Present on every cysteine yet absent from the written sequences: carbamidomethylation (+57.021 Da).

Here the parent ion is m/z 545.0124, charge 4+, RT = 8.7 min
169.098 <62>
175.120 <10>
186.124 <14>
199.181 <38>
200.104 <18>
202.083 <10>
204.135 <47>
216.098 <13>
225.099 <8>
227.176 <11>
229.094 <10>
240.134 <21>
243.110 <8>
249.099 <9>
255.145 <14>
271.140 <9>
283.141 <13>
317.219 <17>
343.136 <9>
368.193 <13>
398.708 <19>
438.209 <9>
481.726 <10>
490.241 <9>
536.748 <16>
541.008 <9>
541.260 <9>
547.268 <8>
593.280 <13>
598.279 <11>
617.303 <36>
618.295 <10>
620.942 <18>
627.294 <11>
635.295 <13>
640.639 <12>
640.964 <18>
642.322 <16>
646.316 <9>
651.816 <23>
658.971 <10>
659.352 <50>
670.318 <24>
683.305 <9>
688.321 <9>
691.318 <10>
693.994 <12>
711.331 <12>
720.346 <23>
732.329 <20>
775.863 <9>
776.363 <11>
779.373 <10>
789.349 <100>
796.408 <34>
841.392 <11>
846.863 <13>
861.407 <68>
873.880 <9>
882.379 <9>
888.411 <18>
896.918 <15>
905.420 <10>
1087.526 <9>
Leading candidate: PAAQQNQHSQYQHNGGNLGK
How sure: 99%
Runners-up: none in contention
Molecular formula: C90H137N33O31
Precursor error: +2.1 ppm
Bond coverage: 15 of 19
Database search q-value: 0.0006
Annotated peaks: 169.098 (b2+) | 186.124 (y2-H2O+) | 200.104 (AQ internal) | 204.135 (y2+) | 216.098 (SQ internal) | 225.099 (HS internal) | 229.094 (NGG internal) | 240.134 (b3+) | 243.110 (QN internal) | 271.140 (AAQ internal) | 317.219 (y3+) | 343.136 (NGGN internal) | 368.193 (b4+) | 398.708 (y8++) | 438.209 (b8++) | 481.726 (b9++) | 536.748 (b10-H2O++) | 620.942 (b17+++) | 627.294 (b11++) | 642.322 (y7-NH3+) | 651.816 (y12++) | 659.352 (y7+) | 670.318 (y18+++) | 691.318 (b12++) | 693.994 (y19+++) | 711.331 (y13-H2O++) | 720.346 (y13++) | 775.863 (y14-NH3++) | 776.363 (y14-NH3++ M+1) | 779.373 (y8-NH3+) | 796.408 (y8+) | 841.392 (y15++) | 873.880 (b16++) | 896.918 (y16-NH3++) | 905.420 (y16++) | 1087.526 (y10+)

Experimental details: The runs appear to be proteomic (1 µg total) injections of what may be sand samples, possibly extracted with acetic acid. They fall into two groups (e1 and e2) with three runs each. The proteins were cleaved with trypsin. Method used for fragmentation: HCD.